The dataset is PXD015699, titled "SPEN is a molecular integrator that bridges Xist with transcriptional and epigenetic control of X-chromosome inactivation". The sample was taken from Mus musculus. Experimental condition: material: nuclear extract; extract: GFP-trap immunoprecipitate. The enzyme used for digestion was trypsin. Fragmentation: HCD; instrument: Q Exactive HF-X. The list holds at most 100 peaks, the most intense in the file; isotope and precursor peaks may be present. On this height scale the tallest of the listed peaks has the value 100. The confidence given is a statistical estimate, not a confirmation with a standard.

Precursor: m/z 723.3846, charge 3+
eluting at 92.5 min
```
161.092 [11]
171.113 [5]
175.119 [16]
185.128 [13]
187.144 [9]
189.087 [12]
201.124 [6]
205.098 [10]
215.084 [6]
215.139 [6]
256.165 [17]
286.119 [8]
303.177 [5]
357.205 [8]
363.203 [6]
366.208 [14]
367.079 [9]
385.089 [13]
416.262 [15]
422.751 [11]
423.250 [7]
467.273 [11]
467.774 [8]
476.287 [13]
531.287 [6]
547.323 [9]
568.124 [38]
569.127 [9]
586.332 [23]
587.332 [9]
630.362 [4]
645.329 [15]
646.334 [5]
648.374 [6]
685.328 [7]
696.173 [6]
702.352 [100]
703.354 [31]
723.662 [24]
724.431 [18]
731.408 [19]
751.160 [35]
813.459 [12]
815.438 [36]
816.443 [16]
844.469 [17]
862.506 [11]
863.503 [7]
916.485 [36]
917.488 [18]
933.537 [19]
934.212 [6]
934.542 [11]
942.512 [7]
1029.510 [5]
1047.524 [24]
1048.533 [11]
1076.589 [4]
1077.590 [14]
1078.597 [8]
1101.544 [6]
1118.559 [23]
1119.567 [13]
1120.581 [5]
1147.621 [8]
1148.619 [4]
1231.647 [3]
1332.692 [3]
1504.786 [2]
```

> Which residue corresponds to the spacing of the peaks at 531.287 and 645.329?
Peak-to-peak difference 114.042; matches asparagine (N), residue mass 114.043.

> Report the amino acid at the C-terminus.
R, that is, arginine.

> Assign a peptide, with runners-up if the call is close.
TSPPPAIATTIAMTLGNDLQR, 99%

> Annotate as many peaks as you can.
[(161.092, "a2"), (171.113, "int(LG)"), (175.119, "y1"), (185.128, "int(AI)"), (187.144, "int(TI-CO)"), (189.087, "b2"), (215.139, "int(TI)"), (256.165, "int(AIA)"), (303.177, "y2"), (363.203, "int(PPPA)"), (416.262, "y3"), (476.287, "int(PPPAI)"), (531.287, "y4"), (547.323, "int(PPPAIA)"), (645.329, "y5"), (646.334, "y5 iso1"), (685.328, "y6-NH3"), (702.352, "y6"), (703.354, "y6 iso1"), (815.438, "y7"), (816.443, "y7 iso1"), (916.485, "y8"), (917.488, "y8 iso1"), (1029.510, "y9-H2O"), (1047.524, "y9"), (1048.533, "y9 iso1"), (1101.544, "y10-NH3"), (1118.559, "y10"), (1119.567, "y10 iso1"), (1231.647, "y11"), (1332.692, "y12"), (1504.786, "y14")]